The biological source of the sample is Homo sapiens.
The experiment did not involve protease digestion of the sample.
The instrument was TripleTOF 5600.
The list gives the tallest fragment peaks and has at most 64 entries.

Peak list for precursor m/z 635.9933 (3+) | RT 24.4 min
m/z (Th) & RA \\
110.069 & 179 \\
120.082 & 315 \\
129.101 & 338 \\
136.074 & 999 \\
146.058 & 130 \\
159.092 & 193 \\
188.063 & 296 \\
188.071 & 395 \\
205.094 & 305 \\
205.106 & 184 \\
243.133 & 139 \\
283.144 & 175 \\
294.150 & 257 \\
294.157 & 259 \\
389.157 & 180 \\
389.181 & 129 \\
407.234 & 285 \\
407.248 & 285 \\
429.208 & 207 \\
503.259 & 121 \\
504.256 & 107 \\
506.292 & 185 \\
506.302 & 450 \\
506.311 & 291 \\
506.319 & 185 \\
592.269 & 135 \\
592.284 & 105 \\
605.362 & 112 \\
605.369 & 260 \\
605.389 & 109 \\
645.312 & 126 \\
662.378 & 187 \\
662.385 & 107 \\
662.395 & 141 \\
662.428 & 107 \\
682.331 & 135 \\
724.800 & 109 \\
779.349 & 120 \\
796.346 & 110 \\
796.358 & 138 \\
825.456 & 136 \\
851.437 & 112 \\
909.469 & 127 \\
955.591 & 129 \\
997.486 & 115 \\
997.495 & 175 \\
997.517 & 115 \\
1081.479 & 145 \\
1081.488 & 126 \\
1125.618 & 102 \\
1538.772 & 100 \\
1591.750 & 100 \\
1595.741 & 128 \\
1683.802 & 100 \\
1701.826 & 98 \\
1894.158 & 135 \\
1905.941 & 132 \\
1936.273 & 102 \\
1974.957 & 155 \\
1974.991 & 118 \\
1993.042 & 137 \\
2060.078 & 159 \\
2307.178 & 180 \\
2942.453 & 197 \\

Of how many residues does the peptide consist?
A total of 17 residues.

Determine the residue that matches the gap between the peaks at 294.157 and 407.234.
Taking the difference yields 113.077, in agreement with leucine or isoleucine (L/I), residue mass 113.084.

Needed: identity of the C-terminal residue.
Tryptophan, W.

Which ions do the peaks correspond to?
{"205.09": "y1 +W", "682.33": "y5", "796.36": "y6 +N", "1081.49": "y9 +GDL", "294.16": "b3 +HGV", "407.23": "b4 +L", "506.31": "b5 +V", "605.37": "b6 +V", "662.40": "b7 +G", "825.46": "b8 +Y", "997.52": "b10 +GD", "1538.77": "b15", "1701.83": "b16 +Y", "851.44": "b16(2+)", "779.35": "y6-17", "1595.74": "y14-17", "1905.94": "precursor", "429.21": "int NGKE", "110.07": "immonium H", "136.07": "immonium Y", "159.09": "immonium W"}

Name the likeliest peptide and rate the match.
HGVLVVGYGDLNGKEYW
Estimated probability: 0.99
Next best: n/a

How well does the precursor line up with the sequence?
Error +8.4 ppm vs. calculated m/z 635.9880.

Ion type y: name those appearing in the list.
y1, y5, y6 and y9.

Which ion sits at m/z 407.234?
m/z: 407.234 | Ion: b4 | Description: the first 4 residues (HGVL), charge 1+